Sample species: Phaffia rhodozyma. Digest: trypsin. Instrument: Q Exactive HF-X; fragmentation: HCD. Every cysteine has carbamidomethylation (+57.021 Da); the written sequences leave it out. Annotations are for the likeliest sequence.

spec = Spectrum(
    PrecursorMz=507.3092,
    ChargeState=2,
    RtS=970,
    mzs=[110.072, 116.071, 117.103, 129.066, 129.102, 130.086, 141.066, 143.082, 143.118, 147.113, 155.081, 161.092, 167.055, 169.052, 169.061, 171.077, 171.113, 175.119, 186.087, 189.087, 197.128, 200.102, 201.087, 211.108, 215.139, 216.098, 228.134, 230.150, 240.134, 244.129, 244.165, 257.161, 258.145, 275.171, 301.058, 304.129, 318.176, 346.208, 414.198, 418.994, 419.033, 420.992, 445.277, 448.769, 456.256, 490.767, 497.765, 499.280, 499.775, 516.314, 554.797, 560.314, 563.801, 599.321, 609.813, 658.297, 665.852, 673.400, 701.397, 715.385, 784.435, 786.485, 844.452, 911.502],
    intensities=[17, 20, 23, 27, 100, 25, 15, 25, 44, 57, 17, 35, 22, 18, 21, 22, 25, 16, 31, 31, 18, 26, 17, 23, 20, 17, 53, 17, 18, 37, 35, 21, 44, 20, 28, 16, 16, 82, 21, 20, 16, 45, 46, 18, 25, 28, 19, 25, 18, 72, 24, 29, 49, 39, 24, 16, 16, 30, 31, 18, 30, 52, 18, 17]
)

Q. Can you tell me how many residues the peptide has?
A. 8 residues in total.

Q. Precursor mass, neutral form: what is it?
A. Mass (neutral) 1012.604 Da, computed as (m/z − 1.00728) × 2.

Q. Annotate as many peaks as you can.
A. y1-H2O at 129.102, y1 at 147.113, b2 at 228.134, y6 at 786.485, y5 at 673.400, y4 at 560.314, y1-NH3 at 130.086, b2-NH3 at 211.108, y3 at 318.176

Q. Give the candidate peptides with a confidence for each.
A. VQLIK(+114.04)NGK (98%)

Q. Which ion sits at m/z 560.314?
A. Identity of m/z 560.314: y4 - the last 4 residues (KNGK), charge 1+.

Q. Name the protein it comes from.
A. 40s ribosomal protein s23 (A0A0F7SK38), residues 107 to 114.

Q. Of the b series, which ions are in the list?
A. b2.

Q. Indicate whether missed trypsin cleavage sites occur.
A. Zero.